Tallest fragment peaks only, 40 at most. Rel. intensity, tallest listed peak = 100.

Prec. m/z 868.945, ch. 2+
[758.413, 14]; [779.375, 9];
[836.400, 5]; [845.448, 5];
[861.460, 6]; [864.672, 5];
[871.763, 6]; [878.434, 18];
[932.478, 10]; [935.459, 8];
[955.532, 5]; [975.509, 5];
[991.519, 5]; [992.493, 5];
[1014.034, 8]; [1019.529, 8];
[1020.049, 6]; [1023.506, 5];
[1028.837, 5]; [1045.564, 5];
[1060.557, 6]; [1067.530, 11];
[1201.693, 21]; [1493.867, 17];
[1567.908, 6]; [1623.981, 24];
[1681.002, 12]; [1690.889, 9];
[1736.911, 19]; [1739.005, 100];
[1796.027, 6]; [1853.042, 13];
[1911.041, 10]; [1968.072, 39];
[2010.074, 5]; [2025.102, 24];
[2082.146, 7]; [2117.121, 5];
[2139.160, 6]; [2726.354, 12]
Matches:
  NTGALKWVGELEYTK[Formyl] - speculative
What each peak is: -

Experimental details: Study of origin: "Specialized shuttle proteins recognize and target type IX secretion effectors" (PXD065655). Sample species: Flavobacterium johnsoniae. Sample conditions: strain: CJ1827 (streptomycin-resistant derivative of ATCC 17061); material: cell lysate; medium: Casitone Yeast Extract (CYE); extract: anti-GFP co-immunoprecipitation after DSSO cross-linking. The proteins underwent trypsin digestion. Measurements were performed with Q Exactive Plus as the instrument. Peaks come from MaxQuant's processed lists, in which most multiply charged fragments are given as 1+.